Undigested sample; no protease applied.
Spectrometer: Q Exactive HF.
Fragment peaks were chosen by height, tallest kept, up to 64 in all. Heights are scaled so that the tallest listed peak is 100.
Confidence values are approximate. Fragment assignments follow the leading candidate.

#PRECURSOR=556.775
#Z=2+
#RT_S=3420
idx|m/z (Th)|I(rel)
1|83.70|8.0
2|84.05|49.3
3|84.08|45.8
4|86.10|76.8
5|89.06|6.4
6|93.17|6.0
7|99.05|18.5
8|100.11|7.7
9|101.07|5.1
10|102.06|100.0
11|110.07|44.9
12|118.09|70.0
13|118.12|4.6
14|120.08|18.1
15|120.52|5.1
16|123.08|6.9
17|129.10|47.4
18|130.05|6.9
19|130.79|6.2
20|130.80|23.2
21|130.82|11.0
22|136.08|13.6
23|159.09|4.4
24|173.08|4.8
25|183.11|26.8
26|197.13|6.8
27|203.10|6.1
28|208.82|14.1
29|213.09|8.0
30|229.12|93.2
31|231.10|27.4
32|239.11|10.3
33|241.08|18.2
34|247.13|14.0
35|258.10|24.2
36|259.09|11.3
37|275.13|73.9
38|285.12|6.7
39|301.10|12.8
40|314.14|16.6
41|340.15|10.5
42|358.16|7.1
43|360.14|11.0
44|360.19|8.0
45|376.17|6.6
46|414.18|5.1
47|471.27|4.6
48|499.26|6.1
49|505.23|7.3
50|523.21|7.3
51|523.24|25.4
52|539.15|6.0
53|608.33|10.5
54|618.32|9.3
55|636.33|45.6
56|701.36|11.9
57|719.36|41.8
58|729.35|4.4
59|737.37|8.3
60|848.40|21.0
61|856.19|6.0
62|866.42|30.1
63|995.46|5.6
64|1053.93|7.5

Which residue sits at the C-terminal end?
Valine, symbol V.

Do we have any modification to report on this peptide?
None.

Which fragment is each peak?
* 118.09 = y1
* 247.13 = y2
* 275.13 = b2
* 376.17 = b3
* 523.24 = b4
* 636.33 = b5
* 737.37 = b6
* 866.42 = b7
* 995.46 = b8
* 229.12 = y2-H2O
* 358.16 = b3-H2O
* 505.23 = b4-H2O
* 618.32 = b5-H2O
* 719.36 = b6-H2O
* 360.19 = b6-H2O²⁺
* 848.40 = b7-H2O
* 608.33 = a5
* 203.10 = internal-TE-CO
* 213.09 = internal-TE-H2O
* 231.10 = internal-TE
* 239.11 = internal-HT
* 241.08 = internal-EE-H2O
* 259.09 = internal-EE
* 360.14 = internal-TEE
* 499.26 = internal-HTFL
* 84.05 = E-H2O immonium
* 86.10 = L/I immonium
* 102.06 = E immonium
* 110.07 = H immonium
* 120.08 = F immonium

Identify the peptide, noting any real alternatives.
- HHTFLTEEV | 99%

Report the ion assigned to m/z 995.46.
The signal at m/z 995.46 is annotated b8: the first 8 residues (HHTFLTEE), charge 1+.

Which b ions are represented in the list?
b2, b3, b4, b5, b6, b7 and b8.

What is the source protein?
Tripartite motif-containing protein 5 (TRIM5, Q9C035), residues 126 to 134.